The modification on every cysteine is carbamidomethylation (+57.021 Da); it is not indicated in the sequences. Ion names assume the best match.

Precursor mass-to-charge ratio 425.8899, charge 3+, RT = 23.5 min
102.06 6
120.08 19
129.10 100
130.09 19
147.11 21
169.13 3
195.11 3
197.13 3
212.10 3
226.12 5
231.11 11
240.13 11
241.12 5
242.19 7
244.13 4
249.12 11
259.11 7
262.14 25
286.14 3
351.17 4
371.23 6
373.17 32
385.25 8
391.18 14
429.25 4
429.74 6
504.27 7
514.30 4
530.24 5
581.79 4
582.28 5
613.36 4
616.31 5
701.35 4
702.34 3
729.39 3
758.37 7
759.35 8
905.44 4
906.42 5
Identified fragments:
mz,ion
147.11,y1 +K
262.14,y2 +D
391.18,y3 +E
504.27,y4 +L
701.35,y6 +NT[-18.0106]
758.37,y7 +G
905.44,y8 +F
581.79,y10^2 +KE
242.19,b2 +LK
371.23,b3 +E
129.10,y1-H2O
130.09,y1-NH3
244.13,y2-H2O
373.17,y3-H2O
169.13,int(T[-18.0106]L-CO)
197.13,int(T[-18.0106]L)
102.06,imm E
120.08,imm F
Likeliest peptide: LKEFGNT[-18.0106]LEDK
How sure: 0.85
Runners-up: none found
Error: -2.2 ppm
Share of listed intensity explained: 69%
Bonds covered: 9 of 10
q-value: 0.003
Measured neutral mass: 1274.648 Da

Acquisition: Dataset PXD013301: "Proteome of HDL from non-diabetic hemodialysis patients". Sample organism: Homo sapiens. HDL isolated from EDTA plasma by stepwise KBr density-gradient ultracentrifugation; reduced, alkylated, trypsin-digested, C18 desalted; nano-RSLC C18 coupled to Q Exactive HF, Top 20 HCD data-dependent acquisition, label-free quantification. Experimental condition: material: HDL from plasma; clinical group: hemodialysis, non-diabetic. The protease used was trypsin.